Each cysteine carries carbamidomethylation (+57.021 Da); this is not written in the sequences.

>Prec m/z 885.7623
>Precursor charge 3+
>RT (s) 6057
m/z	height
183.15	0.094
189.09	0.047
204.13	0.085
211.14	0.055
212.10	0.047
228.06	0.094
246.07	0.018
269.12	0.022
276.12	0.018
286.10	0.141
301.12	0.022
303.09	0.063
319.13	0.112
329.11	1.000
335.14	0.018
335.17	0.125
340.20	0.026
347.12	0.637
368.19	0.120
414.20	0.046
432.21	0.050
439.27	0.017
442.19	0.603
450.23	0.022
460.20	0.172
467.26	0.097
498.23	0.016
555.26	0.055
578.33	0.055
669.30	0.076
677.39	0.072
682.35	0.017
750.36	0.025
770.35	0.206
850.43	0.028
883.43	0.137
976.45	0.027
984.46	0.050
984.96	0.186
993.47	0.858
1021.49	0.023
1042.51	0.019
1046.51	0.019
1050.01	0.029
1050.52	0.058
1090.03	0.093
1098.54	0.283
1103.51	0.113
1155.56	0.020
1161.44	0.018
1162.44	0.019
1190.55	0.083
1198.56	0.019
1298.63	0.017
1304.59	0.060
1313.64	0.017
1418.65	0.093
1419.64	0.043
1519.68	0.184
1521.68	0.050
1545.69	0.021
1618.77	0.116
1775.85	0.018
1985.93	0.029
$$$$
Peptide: [Carbamyl]-SDTIPIPNGVVTNNSGYITNGYMGK
Confidence in the match: 99%
PTMs: carbamylation on the N-terminus
Molecular formula: C114H179N31O40S
Calculated monoisotopic mass: 2654.2646 Da
Backbone bonds with an ion: 17 of 24
Protein: FMR1-interacting protein NUFIP2 (NUFIP2, Q7Z417)
Order not shown by the fragments: S1-D2, P7-V10, T12-N13, G16-Y17, G24-K25
What each peak is:
183.15 → int. IP-CO
204.13 → y2
211.14 → int. IP
212.10 → int. PN
228.06 → b2-H2O
246.07 → b2
269.12 → int. PNG
319.13 → a3
329.11 → b3-H2O
335.14 → int. NGY
335.17 → y3
347.12 → b3
368.19 → int. PNGV
432.21 → a4
442.19 → b4-H2O
460.20 → b4
467.26 → int. PNGVV
498.23 → y4
555.26 → y5
578.33 → int. PIPNGV
669.30 → y6
770.35 → y7
883.43 → y8
984.46 → y19-H2O 2+
984.96 → y19-NH3 2+
993.47 → y19 2+
1050.01 → y20 2+
1090.03 → y21-NH3 2+
1098.54 → y21 2+
1103.51 → y10
1190.55 → y11
1304.59 → y12
1519.68 → y14
1618.77 → y15
1985.93 → y19

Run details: The biological source of the sample is Homo sapiens. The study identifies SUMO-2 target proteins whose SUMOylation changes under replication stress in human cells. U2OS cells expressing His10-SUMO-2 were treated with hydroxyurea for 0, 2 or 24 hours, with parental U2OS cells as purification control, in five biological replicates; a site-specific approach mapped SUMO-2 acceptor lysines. The sample: strain: U2OS; treatment: hydroxyurea; time: 2 h; extract: His10-SUMO-2 conjugate purification (denaturing). Digestion enzyme: trypsin. Fragmented using HCD.